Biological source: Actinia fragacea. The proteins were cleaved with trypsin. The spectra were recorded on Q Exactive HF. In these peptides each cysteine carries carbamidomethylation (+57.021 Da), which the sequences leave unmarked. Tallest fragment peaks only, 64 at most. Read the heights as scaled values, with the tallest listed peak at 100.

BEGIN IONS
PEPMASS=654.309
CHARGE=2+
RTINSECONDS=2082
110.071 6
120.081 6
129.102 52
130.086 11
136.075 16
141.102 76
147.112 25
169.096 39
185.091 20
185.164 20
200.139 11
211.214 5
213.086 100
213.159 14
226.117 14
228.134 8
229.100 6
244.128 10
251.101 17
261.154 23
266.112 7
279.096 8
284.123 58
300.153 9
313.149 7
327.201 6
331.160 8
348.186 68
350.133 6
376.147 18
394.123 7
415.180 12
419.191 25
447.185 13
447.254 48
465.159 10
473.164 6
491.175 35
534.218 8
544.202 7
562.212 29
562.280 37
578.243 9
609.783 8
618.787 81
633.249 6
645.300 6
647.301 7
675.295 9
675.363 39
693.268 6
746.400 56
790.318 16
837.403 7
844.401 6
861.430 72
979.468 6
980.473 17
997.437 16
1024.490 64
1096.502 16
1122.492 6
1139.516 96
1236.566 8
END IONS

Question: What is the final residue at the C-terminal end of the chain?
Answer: That is lysine (K).

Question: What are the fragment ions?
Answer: 147.112 y1+, 261.154 y2+, 348.186 y3+, 447.254 y4+, 562.280 y5+, 675.363 y6+, 746.400 y7+, 861.430 y8+, 1024.490 y9+, 1139.516 y10+, 1236.566 y11+, 618.787 y11++, 169.096 b2+, 284.123 b3+, 447.185 b4+, 562.212 b5+, 633.249 b6+, 129.102 y1-H2O+, 130.086 y1-NH3+, 244.128 y2-NH3+, 331.160 y3-NH3+, 844.401 y8-NH3+, 1122.492 y10-NH3+, 609.783 y11-H2O++, 266.112 b3-H2O+, 544.202 b5-H2O+, 141.102 a2+, 419.191 a4+, 534.218 a5+, 645.300 precursor-H2O++, 185.091 int. PD-CO, 213.086 int. PD, 251.101 int. DY-CO, 279.096 int. DY, 300.153 int. DAL, 350.133 int. YDA, 376.147 int. PDY, 394.123 int. DYD, 415.180 int. DALD, 465.159 int. DYDA, 491.175 int. PDYD, 675.295 int. PDYDAL, 136.075 immonium Y

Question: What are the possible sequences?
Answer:
* APDYDALDVSNK - confident

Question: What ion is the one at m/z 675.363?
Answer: The ion observed at m/z 675.363 is y6+. It represents the last 6 residues (LDVSNK), charge 1+.

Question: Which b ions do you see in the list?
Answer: b2, b3, b4, b5 and b6.

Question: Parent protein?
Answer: 60S ribosomal protein L23a-like (LOC116287309, A0A6P8H086, Actinia tenebrosa), residues 142 to 153.

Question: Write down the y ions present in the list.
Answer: y1, y2, y3, y4, y5, y6, y7, y8, y9, y10 and y11.